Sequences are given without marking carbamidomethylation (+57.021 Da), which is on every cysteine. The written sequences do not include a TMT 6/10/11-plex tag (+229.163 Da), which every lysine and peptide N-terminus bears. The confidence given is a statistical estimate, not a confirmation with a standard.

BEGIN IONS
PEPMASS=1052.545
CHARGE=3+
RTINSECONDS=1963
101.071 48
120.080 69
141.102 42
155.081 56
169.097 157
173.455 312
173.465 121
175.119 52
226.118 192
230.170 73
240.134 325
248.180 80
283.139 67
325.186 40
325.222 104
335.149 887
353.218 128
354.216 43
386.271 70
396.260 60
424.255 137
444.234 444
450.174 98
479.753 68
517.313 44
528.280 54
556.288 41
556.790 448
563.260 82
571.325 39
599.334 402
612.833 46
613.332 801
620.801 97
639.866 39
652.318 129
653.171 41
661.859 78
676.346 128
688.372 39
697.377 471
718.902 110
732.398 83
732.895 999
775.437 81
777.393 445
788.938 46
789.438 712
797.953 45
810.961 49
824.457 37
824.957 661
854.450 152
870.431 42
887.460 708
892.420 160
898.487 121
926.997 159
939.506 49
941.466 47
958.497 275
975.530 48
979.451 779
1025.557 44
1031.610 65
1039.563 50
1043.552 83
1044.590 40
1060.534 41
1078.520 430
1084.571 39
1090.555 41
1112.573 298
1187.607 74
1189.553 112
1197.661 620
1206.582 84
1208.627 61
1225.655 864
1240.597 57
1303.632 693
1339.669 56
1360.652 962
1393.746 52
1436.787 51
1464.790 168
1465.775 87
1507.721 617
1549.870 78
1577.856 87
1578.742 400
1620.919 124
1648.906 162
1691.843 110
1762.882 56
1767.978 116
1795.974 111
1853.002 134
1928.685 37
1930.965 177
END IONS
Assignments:
| m/z | ion |
|---|---|
| 175.119 | y1 |
| 335.149 | y2 |
| 450.174 | y3 |
| 563.260 | y4 |
| 676.346 | y5 |
| 777.393 | y6 |
| 892.420 | y7 |
| 979.451 | y8 |
| 1078.520 | y9 |
| 1206.582 | y10 |
| 1303.632 | y11 |
| 652.318 | y11^2 |
| 1360.652 | y12 |
| 1507.721 | y13 |
| 1691.843 | y15 |
| 1762.882 | y16 |
| 1930.965 | y18 |
| 386.271 | b1 |
| 517.313 | b2 |
| 887.460 | b6 |
| 444.234 | b6^2 |
| 958.497 | b7 |
| 479.753 | b7^2 |
| 528.280 | b8^2 |
| 1112.573 | b9 |
| 556.790 | b9^2 |
| 1225.655 | b10 |
| 613.332 | b10^2 |
| 661.859 | b11^2 |
| 1393.746 | b12 |
| 697.377 | b12^2 |
| 1464.790 | b13 |
| 732.895 | b13^2 |
| 1577.856 | b14 |
| 789.438 | b14^2 |
| 1648.906 | b15 |
| 824.957 | b15^2 |
| 1795.974 | b16 |
| 898.487 | b16^2 |
| 1853.002 | b17 |
| 926.997 | b17^2 |
| 975.530 | b18^2 |
| 1039.563 | b19^2 |
| 1189.553 | y10-NH3 |
| 1090.555 | y21-H2O^2 |
| 870.431 | b6-NH3 |
| 941.466 | b7-NH3 |
| 1208.627 | b10-NH3 |
| 688.372 | b12-H2O^2 |
| 1084.571 | a9 |
| 1197.661 | a10 |
| 1436.787 | a13 |
| 1549.870 | a14 |
| 1620.919 | a15 |
| 1767.978 | a16 |
| 141.102 | internal AP-CO |
| 155.081 | internal PG |
| 169.097 | internal AP |
| 226.118 | internal PQ |
| 240.134 | internal PAA |
| 283.139 | internal GPQ |
| 325.186 | internal PQV |
| 353.218 | internal IPAA |
| 424.255 | internal PAALA |
| 571.325 | internal PAALAF |
| 101.071 | imm(Q) |
| 120.080 | imm(F) |
| 230.170 | whole tag |
Candidates:
#1 RMPGTDAPGIPAALAFGPQVSDTLLDCR, probability 99%
Chemical formula: C134[13C]4H224N37[15N]O42S2
Calculated monoisotopic mass: 3154.6106 Da
Share of listed intensity explained: 85%
Backbone bonds with an ion: 24 of 27
Neutral mass: 3154.613 Da
Order not shown by the fragments: P3-D6

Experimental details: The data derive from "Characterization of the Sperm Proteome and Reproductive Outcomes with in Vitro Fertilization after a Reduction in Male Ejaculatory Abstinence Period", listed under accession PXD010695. This sample is of Homo sapiens origin. Experimental condition: material: sperm from semen; clinical group: normal. enzyme=trypsin. Data were collected with HCD fragmentation on Orbitrap Fusion.